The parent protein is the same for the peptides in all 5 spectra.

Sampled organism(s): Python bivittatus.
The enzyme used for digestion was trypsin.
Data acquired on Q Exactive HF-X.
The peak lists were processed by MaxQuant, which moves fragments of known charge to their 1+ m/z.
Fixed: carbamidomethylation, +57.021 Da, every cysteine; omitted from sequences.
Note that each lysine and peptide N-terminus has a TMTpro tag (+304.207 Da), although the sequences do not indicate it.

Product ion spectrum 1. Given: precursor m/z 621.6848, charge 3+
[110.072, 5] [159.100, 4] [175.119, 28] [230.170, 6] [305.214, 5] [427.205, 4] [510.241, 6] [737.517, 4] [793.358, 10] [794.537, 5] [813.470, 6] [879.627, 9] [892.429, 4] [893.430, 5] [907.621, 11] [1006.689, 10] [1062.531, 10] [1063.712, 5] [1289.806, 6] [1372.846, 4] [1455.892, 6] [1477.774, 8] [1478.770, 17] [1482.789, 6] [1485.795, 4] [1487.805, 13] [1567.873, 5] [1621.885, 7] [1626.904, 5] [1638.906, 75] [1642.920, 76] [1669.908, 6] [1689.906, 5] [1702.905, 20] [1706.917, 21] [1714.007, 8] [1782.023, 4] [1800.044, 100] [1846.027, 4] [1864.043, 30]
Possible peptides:
1. KGIVGPEM[Oxidation]HDR - very high, 99%
Peak annotations:
  110.072 immonium H
  175.119 y1
  305.214 intact tag
  427.205 y3
  510.241 y4-CH4SO
  737.517 b1
  793.358 y7-CH4SO
  794.537 b2
  879.627 a3
  892.429 y8-CH4SO
  907.621 b3
  1006.689 b4
  1062.531 y10-CH4SO
  1063.712 b5
  1289.806 b7
  1372.846 b8-CH4SO

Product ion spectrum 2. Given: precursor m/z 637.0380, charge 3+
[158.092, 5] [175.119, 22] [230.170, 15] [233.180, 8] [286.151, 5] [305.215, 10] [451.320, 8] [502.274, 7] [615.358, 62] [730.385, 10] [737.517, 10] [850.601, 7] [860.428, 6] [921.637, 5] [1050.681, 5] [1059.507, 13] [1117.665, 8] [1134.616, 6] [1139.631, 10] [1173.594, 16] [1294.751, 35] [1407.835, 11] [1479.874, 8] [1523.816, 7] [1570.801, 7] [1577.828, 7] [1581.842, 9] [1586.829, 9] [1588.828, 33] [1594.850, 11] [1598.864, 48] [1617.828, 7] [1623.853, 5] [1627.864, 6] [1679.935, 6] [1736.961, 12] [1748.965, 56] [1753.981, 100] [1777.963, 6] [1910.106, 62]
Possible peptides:
1. KLAEEDLAQQR - very high, 99%
Peak annotations:
  158.092 y1-NH3
  175.119 y1
  286.151 y2-NH3
  305.215 intact tag
  502.274 y4
  615.358 y5
  730.385 y6
  737.517 b1
  850.601 b2
  921.637 b3
  1050.681 b4
  1059.507 y9
  1294.751 b6
  1407.835 b7

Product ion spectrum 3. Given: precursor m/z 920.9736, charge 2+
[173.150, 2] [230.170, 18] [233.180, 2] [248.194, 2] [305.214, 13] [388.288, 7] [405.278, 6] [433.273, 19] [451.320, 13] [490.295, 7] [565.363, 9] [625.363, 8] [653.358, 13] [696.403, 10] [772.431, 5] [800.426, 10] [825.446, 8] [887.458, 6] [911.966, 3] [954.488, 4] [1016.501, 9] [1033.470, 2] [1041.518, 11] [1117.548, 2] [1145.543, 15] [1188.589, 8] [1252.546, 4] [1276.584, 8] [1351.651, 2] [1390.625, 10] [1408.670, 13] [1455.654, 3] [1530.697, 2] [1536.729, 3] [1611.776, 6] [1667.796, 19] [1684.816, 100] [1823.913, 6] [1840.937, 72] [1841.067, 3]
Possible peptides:
1. QGYFSEEMNK - very high, 99%
Peak annotations:
  305.214 intact tag
  405.278 a1
  433.273 b1
  451.320 y1
  490.295 b2
  565.363 y2
  625.363 a3
  653.358 b3
  696.403 y3
  772.431 a4
  800.426 b4
  825.446 y4
  887.458 b5
  911.966 p-H2O^2+
  954.488 y5
  1016.501 b6
  1041.518 y6
  1117.548 a7
  1145.543 b7
  1188.589 y7
  1276.584 b8
  1351.651 y8
  1390.625 b9
  1408.670 y9
  1840.937 p

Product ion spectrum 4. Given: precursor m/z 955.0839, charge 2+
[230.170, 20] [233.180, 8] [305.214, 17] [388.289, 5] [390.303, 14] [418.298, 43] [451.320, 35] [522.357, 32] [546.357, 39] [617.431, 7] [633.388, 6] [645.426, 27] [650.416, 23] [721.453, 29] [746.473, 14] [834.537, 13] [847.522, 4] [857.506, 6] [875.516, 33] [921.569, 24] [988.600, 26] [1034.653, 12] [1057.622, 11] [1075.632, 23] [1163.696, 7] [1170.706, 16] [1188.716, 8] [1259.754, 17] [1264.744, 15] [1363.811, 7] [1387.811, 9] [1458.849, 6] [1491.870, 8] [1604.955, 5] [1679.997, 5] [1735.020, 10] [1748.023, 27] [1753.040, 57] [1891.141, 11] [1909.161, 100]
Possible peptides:
1. LQVTELSLAQAK - very high, 99%
Peak annotations:
  305.214 intact tag
  390.303 a1
  418.298 b1
  451.320 y1
  522.357 y2
  546.357 b2
  617.431 a3
  633.388 y3-NH3
  645.426 b3
  650.416 y3
  721.453 y4
  746.473 b4
  834.537 y5
  847.522 a5
  857.506 b5-H2O
  875.516 b5
  921.569 y6
  988.600 b6
  1034.653 y7
  1057.622 b7-H2O
  1075.632 b7
  1163.696 y8
  1170.706 b8-H2O
  1188.716 b8
  1259.754 b9
  1264.744 y9
  1363.811 y10
  1387.811 b10
  1458.849 b11
  1491.870 y11
  1909.161 p

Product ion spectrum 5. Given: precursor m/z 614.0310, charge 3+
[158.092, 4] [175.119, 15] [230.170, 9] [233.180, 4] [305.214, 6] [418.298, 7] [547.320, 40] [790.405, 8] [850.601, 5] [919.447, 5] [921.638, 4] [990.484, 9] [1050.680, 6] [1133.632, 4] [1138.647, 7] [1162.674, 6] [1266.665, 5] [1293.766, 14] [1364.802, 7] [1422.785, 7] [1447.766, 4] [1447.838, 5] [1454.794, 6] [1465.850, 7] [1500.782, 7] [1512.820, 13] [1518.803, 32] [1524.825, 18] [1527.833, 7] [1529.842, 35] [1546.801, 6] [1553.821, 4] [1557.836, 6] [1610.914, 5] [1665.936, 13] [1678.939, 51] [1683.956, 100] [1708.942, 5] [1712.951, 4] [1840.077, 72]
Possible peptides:
1. LKAEQDATLSR - very high, 99%
Peak annotations:
  158.092 y1-NH3
  175.119 y1
  305.214 intact tag
  418.298 b1
  547.320 y5
  790.405 y7
  850.601 b2
  919.447 y8
  921.638 b3
  990.484 y9
  1050.680 b4
  1293.766 b6
  1364.802 b7
  1422.785 y10
  1447.838 b8-H2O
  1465.850 b8
  1840.077 p

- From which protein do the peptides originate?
  Plectin isoform X1 (LOC103048428, A0A9F3QTW4).